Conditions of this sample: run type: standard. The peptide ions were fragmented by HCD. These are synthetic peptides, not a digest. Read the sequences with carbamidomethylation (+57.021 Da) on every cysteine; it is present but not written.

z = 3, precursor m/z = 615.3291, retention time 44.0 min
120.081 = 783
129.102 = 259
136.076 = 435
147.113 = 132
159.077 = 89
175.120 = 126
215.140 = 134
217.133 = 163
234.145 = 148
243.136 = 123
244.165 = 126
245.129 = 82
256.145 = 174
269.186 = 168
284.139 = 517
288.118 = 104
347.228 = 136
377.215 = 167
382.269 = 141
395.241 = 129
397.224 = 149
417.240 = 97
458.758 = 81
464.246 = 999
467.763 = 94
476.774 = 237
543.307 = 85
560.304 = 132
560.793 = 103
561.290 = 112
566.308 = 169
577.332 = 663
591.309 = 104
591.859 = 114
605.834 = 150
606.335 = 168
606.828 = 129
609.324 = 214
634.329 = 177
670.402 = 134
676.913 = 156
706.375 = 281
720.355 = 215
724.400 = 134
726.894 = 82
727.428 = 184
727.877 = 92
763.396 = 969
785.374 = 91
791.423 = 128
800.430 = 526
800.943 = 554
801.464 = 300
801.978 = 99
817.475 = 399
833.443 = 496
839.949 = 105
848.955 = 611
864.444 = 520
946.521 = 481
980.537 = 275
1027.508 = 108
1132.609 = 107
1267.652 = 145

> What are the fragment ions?
y1 +R at 175.120 | y3 +TT at 377.215 | y4 +S at 464.246 | y5 +I at 577.332 | y6 +E at 706.375 | y7 +G at 763.396 | y8 +T at 864.444 | y9 +Y at 1027.508 | y13 2+ at 726.894 | y14 2+ +F at 800.430 | y15 2+ +P at 848.955 | y15 3+ at 566.308 | b2 +FP at 245.129 | b7 at 817.475 | b8 +Y at 980.537 | b11 +TGE at 1267.652 | b11 2+ at 634.329 | y5-NH3 at 560.304 | y14-H2O 2+ at 791.423 | y15-H2O 2+ at 839.949 | b10-NH3 2+ at 561.290 | a2 at 217.133 | parent-H2O 3+ at 609.324 | internal-TG at 159.077 | internal-EI-CO at 215.140 | internal-EI at 243.136 | internal-TGE at 288.118 | internal-PFRVGL at 670.402 | Imm-F at 120.081 | Imm-Y at 136.076

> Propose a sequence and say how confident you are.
{"FPFRVGLYTGEISTTR": 0.99}